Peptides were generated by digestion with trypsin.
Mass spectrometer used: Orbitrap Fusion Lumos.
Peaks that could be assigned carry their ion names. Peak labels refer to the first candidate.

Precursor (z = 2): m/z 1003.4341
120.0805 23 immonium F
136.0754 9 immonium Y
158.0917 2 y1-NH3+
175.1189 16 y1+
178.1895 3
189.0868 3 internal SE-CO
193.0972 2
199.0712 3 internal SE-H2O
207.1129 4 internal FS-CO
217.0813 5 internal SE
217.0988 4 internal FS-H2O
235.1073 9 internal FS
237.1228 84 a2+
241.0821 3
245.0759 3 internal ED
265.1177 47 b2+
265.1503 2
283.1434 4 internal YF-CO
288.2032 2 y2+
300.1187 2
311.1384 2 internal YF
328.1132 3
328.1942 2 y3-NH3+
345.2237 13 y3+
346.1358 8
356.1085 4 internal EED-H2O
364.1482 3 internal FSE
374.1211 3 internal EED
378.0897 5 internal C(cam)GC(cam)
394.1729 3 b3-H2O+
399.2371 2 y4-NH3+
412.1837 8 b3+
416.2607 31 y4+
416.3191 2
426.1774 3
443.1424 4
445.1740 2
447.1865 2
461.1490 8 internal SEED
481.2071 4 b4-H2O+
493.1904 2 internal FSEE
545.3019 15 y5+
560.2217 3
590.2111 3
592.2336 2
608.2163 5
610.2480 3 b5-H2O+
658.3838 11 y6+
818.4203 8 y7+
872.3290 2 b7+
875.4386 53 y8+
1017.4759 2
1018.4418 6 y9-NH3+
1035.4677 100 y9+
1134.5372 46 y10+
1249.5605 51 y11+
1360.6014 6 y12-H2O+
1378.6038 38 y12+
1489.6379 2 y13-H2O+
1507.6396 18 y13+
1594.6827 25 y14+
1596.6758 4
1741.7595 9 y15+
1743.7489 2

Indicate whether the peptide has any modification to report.
Modified: yes (carbamidomethylation on C9 and carbamidomethylation on C11).

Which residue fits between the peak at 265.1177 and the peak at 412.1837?
The match is phenylalanine (F): gap 147.0660, residue mass 147.0684.

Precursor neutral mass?
2004.854 Da [(m/z − 1.00728) × 2].

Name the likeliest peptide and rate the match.
TYFSEEDVC(cam)GC(cam)LEAGIR 99%

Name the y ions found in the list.
y1, y2, y3, y4, y5, y6, y7, y8, y9, y10, y11, y12, y13, y14 and y15.

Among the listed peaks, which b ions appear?
b2, b3 and b7.

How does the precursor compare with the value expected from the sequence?
m/z calculated: 1003.4351. Resulting error: -1.0 ppm.